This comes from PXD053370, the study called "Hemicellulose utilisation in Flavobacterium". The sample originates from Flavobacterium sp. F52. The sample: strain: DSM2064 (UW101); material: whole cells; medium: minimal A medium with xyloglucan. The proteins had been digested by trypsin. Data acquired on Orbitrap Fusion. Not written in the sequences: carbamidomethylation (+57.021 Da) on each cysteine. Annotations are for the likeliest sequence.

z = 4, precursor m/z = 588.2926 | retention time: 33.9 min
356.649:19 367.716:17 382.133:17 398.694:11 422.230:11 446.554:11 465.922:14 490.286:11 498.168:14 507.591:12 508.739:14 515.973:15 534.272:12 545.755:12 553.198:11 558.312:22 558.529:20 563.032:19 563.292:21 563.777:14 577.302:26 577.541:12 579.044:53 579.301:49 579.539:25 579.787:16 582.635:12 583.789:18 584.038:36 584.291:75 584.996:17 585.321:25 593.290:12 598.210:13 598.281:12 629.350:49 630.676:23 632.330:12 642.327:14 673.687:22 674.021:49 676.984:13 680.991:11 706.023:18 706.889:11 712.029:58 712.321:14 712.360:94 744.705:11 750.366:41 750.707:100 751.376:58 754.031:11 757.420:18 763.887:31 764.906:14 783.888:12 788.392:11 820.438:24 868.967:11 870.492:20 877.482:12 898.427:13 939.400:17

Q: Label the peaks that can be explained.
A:
558.312 → y4
629.350 → y5
757.420 → y6
870.492 → y7
642.327 → y10++
763.887 → y12++
820.438 → y13++
584.996 → y14+++
630.676 → y15+++
673.687 → y16+++
712.029 → y17+++
534.272 → y17++++
750.366 → y18+++
563.032 → y18++++
598.210 → b5
939.400 → b8
598.281 → b15+++
583.789 → prec-H2O++++
584.038 → prec-NH3++++
382.133 → internal DEH
584.291 → prec-NH3++++ isotope
674.021 → y16+++ isotope
712.360 → y17+++ isotope
750.707 → y18+++ isotope

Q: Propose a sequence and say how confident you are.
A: {"TDDEHLLDKEFHLQAFVHR": "99%"}